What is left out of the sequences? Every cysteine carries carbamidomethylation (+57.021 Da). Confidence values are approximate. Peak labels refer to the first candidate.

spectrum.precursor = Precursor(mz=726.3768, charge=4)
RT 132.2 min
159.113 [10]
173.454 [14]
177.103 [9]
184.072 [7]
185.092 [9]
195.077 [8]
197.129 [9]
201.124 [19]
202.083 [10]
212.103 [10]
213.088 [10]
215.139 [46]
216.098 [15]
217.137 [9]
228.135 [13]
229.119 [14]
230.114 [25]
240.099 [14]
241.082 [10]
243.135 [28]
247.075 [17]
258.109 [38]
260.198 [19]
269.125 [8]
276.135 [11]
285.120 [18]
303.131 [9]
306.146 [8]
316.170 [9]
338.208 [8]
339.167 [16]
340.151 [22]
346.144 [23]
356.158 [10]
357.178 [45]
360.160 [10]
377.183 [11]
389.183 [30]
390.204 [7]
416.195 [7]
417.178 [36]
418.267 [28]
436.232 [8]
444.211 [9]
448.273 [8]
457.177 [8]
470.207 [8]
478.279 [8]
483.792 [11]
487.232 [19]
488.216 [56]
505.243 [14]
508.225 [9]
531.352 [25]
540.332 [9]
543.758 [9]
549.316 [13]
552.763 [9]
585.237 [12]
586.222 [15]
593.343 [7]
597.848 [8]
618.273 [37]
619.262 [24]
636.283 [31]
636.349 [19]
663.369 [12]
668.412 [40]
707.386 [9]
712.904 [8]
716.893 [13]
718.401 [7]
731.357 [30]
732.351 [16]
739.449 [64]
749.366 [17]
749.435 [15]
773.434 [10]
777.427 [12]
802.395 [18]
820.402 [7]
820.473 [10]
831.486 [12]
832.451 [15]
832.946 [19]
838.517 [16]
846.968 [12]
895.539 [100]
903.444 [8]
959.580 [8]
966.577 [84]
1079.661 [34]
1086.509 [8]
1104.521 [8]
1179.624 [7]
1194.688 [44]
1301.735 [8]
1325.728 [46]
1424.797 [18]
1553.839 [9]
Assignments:
int NS-H2O: 184.072
y4-NH3^2: 201.124
int NS: 202.083
b2-H2O: 212.103
b2-NH3: 213.088
int TN: 216.098
int VQ: 228.135
int EV: 229.119
b2: 230.114
int QE-H2O: 240.099
int MD: 247.075
int QE: 258.109
y2: 260.198
b3-H2O: 269.125
int GFA: 276.135
int TNS-H2O: 285.120
int TNS: 303.131
int TGF: 306.146
int AML: 316.170
int VQE-H2O: 339.167
int VMD: 346.144
int VQE: 357.178
int EVM: 360.160
int TGFA: 377.183
b4-H2O: 416.195
b4-NH3: 417.178
y4: 418.267
int SVQE: 444.211
y9^2: 448.273
y10^2: 483.792
b5-H2O: 487.232
b5-NH3: 488.216
b5: 505.243
y5: 531.352
y11^2: 540.332
y12^2: 597.848
b6-H2O: 618.273
b6-NH3: 619.262
b6: 636.283
y13^2: 663.369
y6: 668.412
y14^2: 712.904
b7-H2O: 731.357
y7: 739.449
b7: 749.366
y15^2: 777.427
b8-H2O: 802.395
b8: 820.402
y16-H2O^2: 832.451
y16-NH3^2: 832.946
y8: 838.517
y9: 895.539
b9-H2O: 903.444
y10: 966.577
y11: 1079.661
b11-H2O: 1104.521
y12: 1194.688
y13: 1325.728
y14: 1424.797
y15: 1553.839
Peptide matches:
* QTGFAMLATNSVQEVMDLAGVAHLSALK	secure, 99%
Theoretical neutral mass: 2901.4728 Da | Precursor error: +1.8 ppm | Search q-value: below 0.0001 | From protein: Pyruvate synthase (nifJ, D5RD18)

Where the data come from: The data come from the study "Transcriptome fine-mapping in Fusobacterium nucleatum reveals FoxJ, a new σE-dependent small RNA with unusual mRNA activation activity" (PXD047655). The sample was obtained from Fusobacterium nucleatum subsp. nucleatum ATCC 23726. Recorded for this sample: strain: ATCC 23726; material: cells; genome: NZ_CP028109.1. The digesting enzyme was trypsin. Fragment spectra were generated by HCD and measured on Orbitrap Fusion.